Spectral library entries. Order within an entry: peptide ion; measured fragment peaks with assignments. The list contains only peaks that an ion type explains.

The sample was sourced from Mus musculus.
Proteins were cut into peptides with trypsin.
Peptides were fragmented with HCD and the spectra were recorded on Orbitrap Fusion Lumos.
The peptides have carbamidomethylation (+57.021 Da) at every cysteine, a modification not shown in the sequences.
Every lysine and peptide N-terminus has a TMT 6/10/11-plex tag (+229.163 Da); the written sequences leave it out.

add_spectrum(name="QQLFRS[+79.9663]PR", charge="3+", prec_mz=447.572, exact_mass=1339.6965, Mz=[112.087, 120.081, 158.092, 175.119, 230.170, 254.161, 255.145, 272.172, 330.234, 341.193, 358.229, 414.915, 451.775, 458.292, 486.287, 571.377, 599.372, 746.440], height=[7, 16, 7, 36, 100, 5, 7, 48, 5, 4, 21, 26, 12, 4, 43, 6, 15, 6], annotation=["imm R-NH3", "imm F", "y1-NH3", "y1", "whole tag", "y2-H2O", "y2-NH3", "y2", "a1", "y3-H3PO4", "b1", "parent-H3PO4+++", "b5++", "a2", "b2", "a3", "b3", "b4"])
Match confidence: near certain, 99%